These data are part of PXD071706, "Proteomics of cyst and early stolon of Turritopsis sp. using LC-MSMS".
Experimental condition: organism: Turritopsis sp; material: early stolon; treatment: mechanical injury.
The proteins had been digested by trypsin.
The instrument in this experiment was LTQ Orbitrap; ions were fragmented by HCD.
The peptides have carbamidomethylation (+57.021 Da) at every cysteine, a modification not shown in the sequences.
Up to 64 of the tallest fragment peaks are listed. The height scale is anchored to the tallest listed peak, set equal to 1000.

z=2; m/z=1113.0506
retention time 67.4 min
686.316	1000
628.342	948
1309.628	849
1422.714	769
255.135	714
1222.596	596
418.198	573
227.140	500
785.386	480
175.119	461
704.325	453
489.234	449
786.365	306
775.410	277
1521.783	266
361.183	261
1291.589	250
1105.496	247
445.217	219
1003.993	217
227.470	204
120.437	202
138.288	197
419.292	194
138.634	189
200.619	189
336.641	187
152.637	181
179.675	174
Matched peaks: 175.119 (y(1) +R), 361.183 (y(3) +AD), 628.342 (y(6) +PGI), 775.410 (y(7) +F), 1222.596 (y(12)), 1309.628 (y(13) +S), 1422.714 (y(14) +L), 1521.783 (y(15) +V), 255.135 (b(2) +[Delta:H(2)C(2)]-DL), 418.198 (b(3) +Y), 489.234 (b(4) +A), 704.325 (b(6) +NT), 686.316 (b(6)-H2O), 785.386 (b(7)-H2O), 786.365 (b(7)-NH3), 227.140 (a(2))
Possible peptides:
1. [Delta:H(2)C(2)]-DLYANTVLSGGTTMFPGIADR, probability 90%
Modifications: an acetaldehyde adduct on the N-terminus
Explained intensity: 77%
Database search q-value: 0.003
Measured neutral mass: 2224.087 Da